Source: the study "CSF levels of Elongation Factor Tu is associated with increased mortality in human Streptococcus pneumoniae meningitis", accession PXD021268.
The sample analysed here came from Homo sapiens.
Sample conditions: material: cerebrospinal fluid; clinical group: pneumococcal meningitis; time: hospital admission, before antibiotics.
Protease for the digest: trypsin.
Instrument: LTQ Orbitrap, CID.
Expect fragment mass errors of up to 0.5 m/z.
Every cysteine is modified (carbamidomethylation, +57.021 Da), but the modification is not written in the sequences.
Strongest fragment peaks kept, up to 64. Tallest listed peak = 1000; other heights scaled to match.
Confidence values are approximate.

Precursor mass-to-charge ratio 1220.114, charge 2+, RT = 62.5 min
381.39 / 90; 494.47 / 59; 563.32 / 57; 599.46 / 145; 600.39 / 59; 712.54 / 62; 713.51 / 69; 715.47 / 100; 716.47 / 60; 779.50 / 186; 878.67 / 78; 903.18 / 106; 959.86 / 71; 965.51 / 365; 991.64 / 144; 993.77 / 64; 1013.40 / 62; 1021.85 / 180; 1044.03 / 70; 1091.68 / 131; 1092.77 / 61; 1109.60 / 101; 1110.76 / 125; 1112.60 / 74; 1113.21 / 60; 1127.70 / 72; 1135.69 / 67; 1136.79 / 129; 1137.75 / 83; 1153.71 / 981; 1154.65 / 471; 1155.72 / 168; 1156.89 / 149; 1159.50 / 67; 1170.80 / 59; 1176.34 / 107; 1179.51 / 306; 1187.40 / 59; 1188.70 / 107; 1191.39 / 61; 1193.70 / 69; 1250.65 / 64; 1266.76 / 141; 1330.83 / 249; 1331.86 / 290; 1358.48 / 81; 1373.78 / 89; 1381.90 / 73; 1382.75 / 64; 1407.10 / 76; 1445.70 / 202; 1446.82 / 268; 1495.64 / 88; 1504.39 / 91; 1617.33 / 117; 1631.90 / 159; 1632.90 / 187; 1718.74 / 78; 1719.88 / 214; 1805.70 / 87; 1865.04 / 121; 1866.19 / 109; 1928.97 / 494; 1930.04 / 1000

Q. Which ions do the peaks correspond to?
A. 779.50 y6 | 878.67 y7 | 991.64 y8 | 1330.83 y11 | 1445.70 y12 | 1631.90 y13 | 1928.97 y16 | 1021.85 y17²⁺ | 1109.60 b10 | 381.39 b4-NH3 | 494.47 b5-NH3 | 1091.68 b10-H2O

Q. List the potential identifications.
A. QLGVLPLSWDIPELVNM[Oxidation]GQWK [0.98]

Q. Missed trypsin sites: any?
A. There are none.

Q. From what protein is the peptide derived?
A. Complement C3 (C3, P01024), residues 185 to 205.

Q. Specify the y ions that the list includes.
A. y6, y7, y8, y11, y12, y13, y16 and y17.